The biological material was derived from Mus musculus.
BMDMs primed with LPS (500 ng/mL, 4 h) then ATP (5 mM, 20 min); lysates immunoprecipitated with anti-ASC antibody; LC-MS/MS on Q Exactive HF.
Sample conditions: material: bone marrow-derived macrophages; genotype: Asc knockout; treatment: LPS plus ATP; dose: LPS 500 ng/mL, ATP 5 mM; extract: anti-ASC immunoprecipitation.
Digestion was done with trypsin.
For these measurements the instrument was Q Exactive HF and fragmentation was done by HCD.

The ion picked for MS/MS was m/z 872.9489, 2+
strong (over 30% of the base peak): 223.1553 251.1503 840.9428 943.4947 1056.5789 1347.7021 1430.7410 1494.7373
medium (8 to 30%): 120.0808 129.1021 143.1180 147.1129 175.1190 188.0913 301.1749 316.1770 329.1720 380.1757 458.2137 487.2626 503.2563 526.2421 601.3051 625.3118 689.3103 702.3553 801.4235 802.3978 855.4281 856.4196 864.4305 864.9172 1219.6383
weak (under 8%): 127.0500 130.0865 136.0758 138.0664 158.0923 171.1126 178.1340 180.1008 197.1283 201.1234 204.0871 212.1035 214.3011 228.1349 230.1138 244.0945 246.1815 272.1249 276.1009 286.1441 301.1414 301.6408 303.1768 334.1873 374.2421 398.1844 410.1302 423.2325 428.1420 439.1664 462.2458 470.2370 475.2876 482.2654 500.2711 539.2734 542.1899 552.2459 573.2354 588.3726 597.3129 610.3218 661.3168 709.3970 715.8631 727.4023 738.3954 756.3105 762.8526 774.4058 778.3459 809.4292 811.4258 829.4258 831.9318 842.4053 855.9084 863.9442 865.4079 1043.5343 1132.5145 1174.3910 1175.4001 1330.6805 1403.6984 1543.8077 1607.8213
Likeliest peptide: HIM[Oxidation]QYIAAVTNPSQR
Assignment confidence: confident
Other possibilities: none found
Modifications: oxidation on M3 | Chemical formula: C75H121N23O23S | Calculated monoisotopic mass: 1743.8726 Da | Precursor error: +6.1 ppm | Bonds covered: 12 of 14 | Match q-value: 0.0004 | Organism: Mus musculus | Measured neutral mass: 1743.883 Da | Residues the ladder does not order: P12-S13
Fragment assignments: 223.1553 = a2 | 251.1503 = b2 | 1430.7410 = y13-CH4SO | 943.4947 = y9 | 840.9428 = precursor-CH4SO^2 | 1056.5789 = y10 | 1494.7373 = y13 | 1347.7021 = y12 | 175.1190 = y1 | 1219.6383 = y11 | 702.3553 = y6 | 487.2626 = y4 | 689.3103 = b5 | 802.3978 = b6 | 801.4235 = y7 | 864.4305 = precursor-NH3^2 | 526.2421 = b4 | 380.1757 = b3-H2O | 625.3118 = b5-CH4SO | 601.3051 = y5 | 143.1180 = AV-CO internal | 661.3168 = a5 | 470.2370 = y4-NH3 | 1043.5343 = b9 | 809.4292 = b7-CH4SO | 738.3954 = b6-CH4SO | 303.1768 = y2 | 334.1873 = b3-CH4SO | 398.1844 = b3 | 462.2458 = b4-CH4SO | 136.0758 = Imm-Y | 171.1126 = AV internal | 276.1009 = M[Oxidation]Q internal | 1607.8213 = y14 | 863.9442 = precursor-H2O^2 | 1330.6805 = y12-NH3 | 212.1035 = NP internal | 201.1234 = VT internal | 439.1664 = M[Oxidation]QY internal | 552.2459 = IM[Oxidation]QY internal | 158.0923 = y1-NH3 | 610.3218 = y11^2